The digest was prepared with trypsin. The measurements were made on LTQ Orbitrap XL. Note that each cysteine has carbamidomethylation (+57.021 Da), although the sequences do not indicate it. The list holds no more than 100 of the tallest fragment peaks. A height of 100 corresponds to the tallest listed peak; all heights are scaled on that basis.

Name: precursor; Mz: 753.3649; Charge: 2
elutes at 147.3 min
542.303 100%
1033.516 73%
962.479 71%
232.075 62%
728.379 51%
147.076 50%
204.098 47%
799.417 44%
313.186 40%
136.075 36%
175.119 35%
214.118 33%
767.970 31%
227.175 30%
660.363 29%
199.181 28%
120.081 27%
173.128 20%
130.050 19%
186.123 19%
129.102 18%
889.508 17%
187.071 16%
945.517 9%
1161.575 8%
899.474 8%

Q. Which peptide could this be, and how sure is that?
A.
1) ACLQAYAWPGNVR (0.90)

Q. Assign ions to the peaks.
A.
542.303 y_5
1033.516 y_9
962.479 y_8
232.075 b_2
728.379 y_6
799.417 y_7
313.186 int. LQA
136.075 Y immonium
175.119 y_1
214.118 int. NV
186.123 int. NV-CO
1161.575 y_10